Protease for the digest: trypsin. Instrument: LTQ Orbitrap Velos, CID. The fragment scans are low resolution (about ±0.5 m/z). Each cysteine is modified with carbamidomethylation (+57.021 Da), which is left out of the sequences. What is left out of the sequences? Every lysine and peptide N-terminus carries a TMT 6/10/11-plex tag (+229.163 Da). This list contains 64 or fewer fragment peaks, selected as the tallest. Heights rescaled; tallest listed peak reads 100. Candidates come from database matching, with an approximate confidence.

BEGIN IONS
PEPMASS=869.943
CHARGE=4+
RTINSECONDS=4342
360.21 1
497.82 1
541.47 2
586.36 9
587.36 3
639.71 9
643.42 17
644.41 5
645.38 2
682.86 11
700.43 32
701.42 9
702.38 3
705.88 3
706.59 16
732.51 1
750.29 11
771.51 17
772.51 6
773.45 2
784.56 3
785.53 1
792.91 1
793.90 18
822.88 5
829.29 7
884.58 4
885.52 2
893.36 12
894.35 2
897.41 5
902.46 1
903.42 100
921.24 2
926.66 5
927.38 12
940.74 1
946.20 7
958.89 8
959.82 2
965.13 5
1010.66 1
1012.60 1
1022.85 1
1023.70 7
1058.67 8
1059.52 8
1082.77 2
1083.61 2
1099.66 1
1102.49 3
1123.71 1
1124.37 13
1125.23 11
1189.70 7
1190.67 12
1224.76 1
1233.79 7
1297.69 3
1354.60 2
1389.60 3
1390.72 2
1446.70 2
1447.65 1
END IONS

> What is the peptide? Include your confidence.
LAQQNPEAFKAQMEAMMSQLAGGPEQGR
Reliability: firm, 99%

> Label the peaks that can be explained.
586.36	y5+
587.36	y5+ iso1
643.42	y6+
644.41	y6+ iso1
700.43	y7+
701.42	y7+ iso1
771.51	y8+
772.51	y8+ iso1
784.56	b5+
785.53	b5+ iso1
829.29	b11++
884.58	y9+
885.52	y9+ iso1
893.36	b12++
958.89	b13++
1058.67	b15++
1124.37	b16++
1389.60	b21++

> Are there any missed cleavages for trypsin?
1 missed: after K10.